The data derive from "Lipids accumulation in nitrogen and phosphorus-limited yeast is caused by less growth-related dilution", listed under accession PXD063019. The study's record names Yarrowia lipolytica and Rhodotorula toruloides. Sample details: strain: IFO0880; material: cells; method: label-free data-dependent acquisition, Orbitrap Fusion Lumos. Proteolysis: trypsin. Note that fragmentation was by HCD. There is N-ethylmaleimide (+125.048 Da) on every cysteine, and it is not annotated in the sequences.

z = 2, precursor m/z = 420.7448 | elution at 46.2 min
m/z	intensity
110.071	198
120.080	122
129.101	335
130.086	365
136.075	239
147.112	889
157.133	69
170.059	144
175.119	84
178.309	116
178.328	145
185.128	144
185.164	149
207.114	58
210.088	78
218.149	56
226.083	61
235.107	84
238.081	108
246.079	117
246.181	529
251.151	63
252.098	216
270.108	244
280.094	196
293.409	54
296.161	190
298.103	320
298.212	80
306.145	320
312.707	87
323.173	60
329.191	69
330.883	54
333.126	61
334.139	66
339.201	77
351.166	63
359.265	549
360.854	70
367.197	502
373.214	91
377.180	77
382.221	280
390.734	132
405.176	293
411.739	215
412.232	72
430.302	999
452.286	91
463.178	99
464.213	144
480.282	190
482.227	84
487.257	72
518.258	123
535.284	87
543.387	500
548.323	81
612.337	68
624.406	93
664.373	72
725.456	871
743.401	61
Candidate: DQ(-nh3)ALALVK
Conf.: 0.65
Peak identities:
110.071	198	none
120.080	122	none
129.101	335	y1-H2O
130.086	365	y1-NH3
136.075	239	none
147.112	889	y1
157.133	69	internal-AL-CO
170.059	144	none
175.119	84	none
178.309	116	none
178.328	145	none
185.128	144	internal-AL
185.164	149	none
207.114	58	none
210.088	78	none
218.149	56	none
226.083	61	none
235.107	84	none
238.081	108	none
246.079	117	none
246.181	529	y2
251.151	63	none
252.098	216	none
270.108	244	a3
280.094	196	b3-H2O
293.409	54	none
296.161	190	internal-Q(-nh3)AL
298.103	320	b3
298.212	80	internal-LAL
306.145	320	none
312.707	87	none
323.173	60	none
329.191	69	none
330.883	54	none
333.126	61	none
334.139	66	none
339.201	77	none
351.166	63	none
359.265	549	y3
360.854	70	none
367.197	502	internal-Q(-nh3)ALA
373.214	91	none
377.180	77	none
382.221	280	none
390.734	132	none
405.176	293	none
411.739	215	p-H2O^2+
412.232	72	p-NH3^2+
430.302	999	y4
452.286	91	none
463.178	99	none
464.213	144	b5-H2O
480.282	190	none
482.227	84	b5
487.257	72	none
518.258	123	none
535.284	87	none
543.387	500	y5
548.323	81	none
612.337	68	none
624.406	93	none
664.373	72	none
725.456	871	y7
743.401	61	none